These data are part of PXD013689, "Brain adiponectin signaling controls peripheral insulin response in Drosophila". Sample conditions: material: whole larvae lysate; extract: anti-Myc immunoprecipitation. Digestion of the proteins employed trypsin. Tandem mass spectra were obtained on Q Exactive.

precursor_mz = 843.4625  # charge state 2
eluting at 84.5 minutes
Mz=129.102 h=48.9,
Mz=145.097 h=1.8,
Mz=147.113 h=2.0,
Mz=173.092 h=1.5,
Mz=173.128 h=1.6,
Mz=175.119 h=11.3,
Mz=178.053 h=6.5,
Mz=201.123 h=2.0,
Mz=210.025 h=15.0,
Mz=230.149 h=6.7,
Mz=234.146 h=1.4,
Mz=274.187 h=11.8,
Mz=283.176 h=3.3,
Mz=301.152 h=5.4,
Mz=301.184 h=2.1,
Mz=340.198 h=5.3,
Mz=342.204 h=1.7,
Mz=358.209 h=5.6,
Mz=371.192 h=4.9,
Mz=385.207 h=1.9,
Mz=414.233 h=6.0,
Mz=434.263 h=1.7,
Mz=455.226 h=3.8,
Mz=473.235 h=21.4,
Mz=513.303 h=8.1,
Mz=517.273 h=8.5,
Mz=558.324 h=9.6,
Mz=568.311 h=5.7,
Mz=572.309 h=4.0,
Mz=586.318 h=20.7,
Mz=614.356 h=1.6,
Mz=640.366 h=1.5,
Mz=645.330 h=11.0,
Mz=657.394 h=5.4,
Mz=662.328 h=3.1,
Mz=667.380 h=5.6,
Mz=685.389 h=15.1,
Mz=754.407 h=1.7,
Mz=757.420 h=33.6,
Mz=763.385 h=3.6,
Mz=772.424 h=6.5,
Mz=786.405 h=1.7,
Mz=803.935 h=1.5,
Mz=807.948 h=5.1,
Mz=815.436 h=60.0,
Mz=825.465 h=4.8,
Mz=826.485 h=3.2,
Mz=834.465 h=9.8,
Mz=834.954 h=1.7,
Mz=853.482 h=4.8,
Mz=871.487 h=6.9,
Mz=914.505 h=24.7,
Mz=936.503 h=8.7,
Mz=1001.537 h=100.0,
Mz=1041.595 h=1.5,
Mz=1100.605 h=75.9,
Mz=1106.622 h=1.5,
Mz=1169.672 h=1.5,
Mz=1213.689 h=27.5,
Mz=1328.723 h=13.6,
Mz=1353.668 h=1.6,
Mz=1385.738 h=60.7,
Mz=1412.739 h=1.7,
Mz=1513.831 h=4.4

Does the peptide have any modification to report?
No, nothing to report.

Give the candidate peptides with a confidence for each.
ATKGDIVSVGLQGGEVR (secure, 99%)

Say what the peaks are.
* 145.097 = a2
* 173.092 = b2
* 175.119 = y1
* 230.149 = int. TK
* 274.187 = y2
* 283.176 = b3-H2O
* 301.152 = int. KGD
* 301.184 = b3
* 340.198 = b4-H2O
* 358.209 = b4
* 385.207 = int. GDIV
* 414.233 = int. KGDI
* 455.226 = b5-H2O
* 473.235 = b5
* 517.273 = y5
* 558.324 = a6
* 568.311 = b6-H2O
* 586.318 = b6
* 645.330 = y6
* 657.394 = a7
* 667.380 = b7-H2O
* 685.389 = b7
* 754.407 = b8-H2O
* 757.420 = y15^2
* 772.424 = b8
* 807.948 = y16^2
* 815.436 = y8
* 834.465 = prec-H2O^2
* 834.954 = prec-NH3^2
* 853.482 = b9-H2O
* 871.487 = b9
* 914.505 = y9
* 1001.537 = y10
* 1041.595 = b11
* 1100.605 = y11
* 1213.689 = y12
* 1328.723 = y13
* 1385.738 = y14
* 1412.739 = b15
* 1513.831 = y15

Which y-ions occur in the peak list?
y1, y2, y5, y6, y8, y9, y10, y11, y12, y13, y14, y15 and y16.

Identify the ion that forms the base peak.
At m/z 1001.537 the ion is y10, which denotes the last 10 residues (SVGLQGGEVR), charge 1+.